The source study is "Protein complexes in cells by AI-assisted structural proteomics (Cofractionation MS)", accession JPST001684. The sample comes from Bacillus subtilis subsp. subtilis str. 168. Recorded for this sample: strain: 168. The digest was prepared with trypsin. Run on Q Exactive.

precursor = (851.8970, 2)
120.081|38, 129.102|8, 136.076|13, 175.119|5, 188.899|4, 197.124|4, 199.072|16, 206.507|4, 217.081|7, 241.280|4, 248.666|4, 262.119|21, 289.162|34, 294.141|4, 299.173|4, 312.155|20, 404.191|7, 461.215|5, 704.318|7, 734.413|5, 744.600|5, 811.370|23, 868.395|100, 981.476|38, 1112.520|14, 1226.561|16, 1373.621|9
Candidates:
1) ESIFNMIGPYFDGGR [very high]
Monoisotopic mass: 1701.7821 Da | Error: -1.6 ppm | Cleavages seen: 10 of 14 | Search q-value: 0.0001 | Protein match: Putative rRNA methyltransferase YlbH (ylbH, O34331) | Residues: 30-44 | Order not shown by the fragments: E1-S2, P9-F11
Fragment ions: 175.119: y1 | 289.162: y3 | 404.191: y4 | 811.370: y7 | 868.395: y8 | 981.476: y9 | 1112.520: y10 | 1226.561: y11 | 1373.621: y12 | 217.081: b2 | 199.072: b2-H2O | 312.155: b3-H2O | 262.119: internal FN | 120.081: imm(F) | 136.076: imm(Y)